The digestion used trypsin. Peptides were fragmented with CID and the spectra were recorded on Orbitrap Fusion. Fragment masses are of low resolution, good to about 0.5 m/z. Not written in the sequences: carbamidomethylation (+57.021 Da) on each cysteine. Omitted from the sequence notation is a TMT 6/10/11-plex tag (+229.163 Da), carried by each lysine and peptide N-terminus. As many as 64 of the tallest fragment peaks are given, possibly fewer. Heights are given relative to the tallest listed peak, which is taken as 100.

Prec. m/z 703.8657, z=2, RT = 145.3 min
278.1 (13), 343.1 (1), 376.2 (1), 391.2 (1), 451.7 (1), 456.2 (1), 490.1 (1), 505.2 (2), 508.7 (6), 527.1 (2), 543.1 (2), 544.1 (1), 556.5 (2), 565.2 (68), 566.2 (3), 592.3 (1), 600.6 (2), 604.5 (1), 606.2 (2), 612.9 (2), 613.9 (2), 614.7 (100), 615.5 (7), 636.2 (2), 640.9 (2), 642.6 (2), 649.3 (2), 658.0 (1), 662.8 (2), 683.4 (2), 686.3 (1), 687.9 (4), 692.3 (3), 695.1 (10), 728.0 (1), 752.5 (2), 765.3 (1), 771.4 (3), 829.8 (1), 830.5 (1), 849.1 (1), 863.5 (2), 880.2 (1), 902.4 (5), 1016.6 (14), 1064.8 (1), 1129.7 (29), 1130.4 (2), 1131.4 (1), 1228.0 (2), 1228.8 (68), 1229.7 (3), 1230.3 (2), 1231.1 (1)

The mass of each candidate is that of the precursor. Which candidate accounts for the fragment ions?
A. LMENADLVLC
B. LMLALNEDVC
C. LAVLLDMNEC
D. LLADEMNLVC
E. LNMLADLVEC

The answer is D.

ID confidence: 99%
Identified fragments: 278.1 y2 | 505.2 y4 | 771.4 b5 | 902.4 b6 | 1016.6 b7 | 1129.7 b8 | 1228.8 b9 | 695.1 p-18^2 | 1229.7 b9+i